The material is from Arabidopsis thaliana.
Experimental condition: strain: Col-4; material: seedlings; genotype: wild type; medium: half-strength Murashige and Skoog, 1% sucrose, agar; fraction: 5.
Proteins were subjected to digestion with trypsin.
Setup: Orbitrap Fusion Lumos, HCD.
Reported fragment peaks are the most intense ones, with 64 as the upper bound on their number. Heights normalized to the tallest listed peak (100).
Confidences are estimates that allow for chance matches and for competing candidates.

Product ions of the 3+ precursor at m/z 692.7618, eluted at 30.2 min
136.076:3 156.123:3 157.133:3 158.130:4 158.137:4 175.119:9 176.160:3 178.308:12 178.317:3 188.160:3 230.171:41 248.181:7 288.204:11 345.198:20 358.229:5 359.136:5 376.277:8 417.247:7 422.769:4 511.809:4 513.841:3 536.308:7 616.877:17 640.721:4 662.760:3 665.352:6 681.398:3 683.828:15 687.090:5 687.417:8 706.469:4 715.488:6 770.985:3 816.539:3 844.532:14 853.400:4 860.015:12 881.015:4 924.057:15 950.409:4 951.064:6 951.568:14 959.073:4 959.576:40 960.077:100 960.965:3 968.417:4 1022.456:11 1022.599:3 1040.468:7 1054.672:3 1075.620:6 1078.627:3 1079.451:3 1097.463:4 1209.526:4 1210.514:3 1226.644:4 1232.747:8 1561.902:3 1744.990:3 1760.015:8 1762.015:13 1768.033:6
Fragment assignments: intact tag at 230.171, b1 at 358.229, y1 at 376.277, b3++ at 422.769, y4++ at 511.809, y2 at 536.308, y6++ at 616.877, y3 at 665.352, y7++ at 681.398, precursor-NH3+++ at 687.090, b6++ at 706.469, b2 at 715.488, b7++ at 770.985, a3 at 816.539, b3 at 844.532, b5 at 1054.672, y6 at 1232.747
Match: (tmt)-QK(tmt)EPLK(tmt)EC(cam)K(tmt) (99%)
PTMs: a TMT 6/10/11-plex tag on the N-terminus, a TMT 6/10/11-plex tag on K2, a TMT 6/10/11-plex tag on K6, carbamidomethylation on C8 and a TMT 6/10/11-plex tag on K9 | Precursor error: +2.5 ppm | Bond coverage: 7 of 8 | Precursor neutral mass: 2075.264 Da